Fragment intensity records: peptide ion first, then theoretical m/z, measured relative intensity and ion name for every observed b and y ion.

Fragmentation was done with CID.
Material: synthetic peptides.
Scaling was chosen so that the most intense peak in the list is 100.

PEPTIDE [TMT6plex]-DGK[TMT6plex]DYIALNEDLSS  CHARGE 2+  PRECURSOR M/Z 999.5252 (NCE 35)
345.197	8	b1
611.348	11	b7++
664.278	2	y6
667.890	10	b8++
724.911	14	b9++
759.477	2	b3
777.362	2	y7
789.432	17	b10++
798.920	3	y12++
827.430	17	y13++
846.946	100	b11++
848.400	4	y8
874.503	25	b4
903.488	37	b12++
947.004	28	b13++
961.484	1	y9
1037.567	4	b5
1124.547	2	y10
1150.651	10	b6
1221.688	8	b7
1334.772	6	b8
1653.853	8	y13

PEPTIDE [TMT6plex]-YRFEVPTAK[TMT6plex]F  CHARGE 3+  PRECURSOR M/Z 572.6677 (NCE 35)
275.171	14	b2++
348.218	2	y4++
348.705	8	b3++
393.234	3	b1
396.744	27	y5++
413.226	100	b4++
446.279	2	y6++
462.761	41	b5++
511.287	15	b6++
523.344	93	y2
549.335	4	b2
561.811	14	b7++
594.381	32	y3
597.329	10	b8++
662.385	3	y9++
695.429	31	y4
696.403	11	b3
775.958	5	b9++
792.482	81	y5
825.446	16	b4
891.550	18	y6
924.514	24	b5
1020.593	1	y7
1122.615	1	b7
1167.661	3	y8
1193.652	3	b8

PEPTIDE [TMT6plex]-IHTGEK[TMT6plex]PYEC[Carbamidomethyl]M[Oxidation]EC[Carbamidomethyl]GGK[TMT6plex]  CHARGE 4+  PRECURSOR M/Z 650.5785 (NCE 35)
343.254	1	b1
376.276	7	y1
463.717	3	y6++
490.319	58	y3
581.361	1	b3
608.254	38	y8++
611.371	2	b7++
638.382	5	b4
673.651	13	y13+++
689.786	3	y9++
692.903	18	b8++
703.998	100	b13+++
707.334	3	y14+++
738.312	12	y10++
742.013	5	b15+++
753.020	1	y15+++
757.424	19	b9++
767.425	2	b5
779.392	11	y5
837.440	6	b10++
910.957	16	b11++
916.941	1	y11++
975.479	21	b12++